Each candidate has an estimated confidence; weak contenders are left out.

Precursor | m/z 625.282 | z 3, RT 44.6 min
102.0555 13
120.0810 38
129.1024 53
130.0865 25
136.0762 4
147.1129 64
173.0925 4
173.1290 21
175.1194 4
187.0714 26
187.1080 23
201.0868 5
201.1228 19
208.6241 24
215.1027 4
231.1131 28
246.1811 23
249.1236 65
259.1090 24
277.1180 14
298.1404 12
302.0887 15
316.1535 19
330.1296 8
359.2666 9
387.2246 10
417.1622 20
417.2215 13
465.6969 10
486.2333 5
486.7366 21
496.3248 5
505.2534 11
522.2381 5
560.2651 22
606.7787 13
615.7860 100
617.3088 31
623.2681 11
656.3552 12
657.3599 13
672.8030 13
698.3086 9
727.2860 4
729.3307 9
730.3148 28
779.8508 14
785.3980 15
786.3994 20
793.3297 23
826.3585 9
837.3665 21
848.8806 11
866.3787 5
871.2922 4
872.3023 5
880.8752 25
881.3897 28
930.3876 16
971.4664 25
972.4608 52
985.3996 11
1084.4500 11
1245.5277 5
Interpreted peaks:
* 175.1194 = y1 +R
* 417.2215 = y3 +QN
* 793.3297 = y7
* 930.3876 = y8 +H
* 465.6969 = y8 2+
* 522.2381 = y9 2+ +I
* 1245.5277 = y11 +SD
* 623.2681 = y11 2+
* 672.8030 = y12 2+ +V
* 730.3148 = y13 2+ +D
* 779.8508 = y14 2+ +V
* 837.3665 = y15 2+ +D
* 880.8752 = y16 2+ +S
* 201.1228 = b2 +IS
* 316.1535 = b3 +D
* 729.3307 = y7-CH4SO
* 848.8806 = y16-CH4SO 2+
* 298.1404 = b3-H2O
* 173.1290 = a2
* 330.1296 = internal DVD
* 417.1622 = internal SDVD
Ranked matches: {"ISDVDVSDIHGGM[Oxidation]DQNR": "99%"}
PTMs: oxidation on M13; Formula: C74H120N24O31S; Theoretical neutral mass: 1872.8272 Da; Cleavages seen: 11 of 16; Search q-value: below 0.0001; From protein: DEAD-box ATP-dependent RNA helicase 51 (RH51, Q9LIH9); Order taken from the database: S7-D8, G11-D14, Q15-N16
Likely also present: EFGEEC[Carbamidomethyl]HLVK (2+), giving y1 147.1129, y2 246.1811, b2 277.1180, y3 359.2666, y4 496.3248, y5 656.3552, y6 785.3980, y8 971.4664

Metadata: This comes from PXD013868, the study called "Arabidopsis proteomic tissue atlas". Sample: Arabidopsis thaliana. Tissues homogenized, trypsin digested; full proteome fractionated by hydrophilic strong anion exchange (24 fractions), phosphopeptides IMAC-enriched and basic RP fractionated; native SEC (Superose 6, 80 fractions); DDA on Q Exactive HF. Conditions of this sample: strain: Columbia-0; genotype: wild type. The proteins underwent trypsin digestion. Fragmentation by HCD; spectra measured on Q Exactive HF.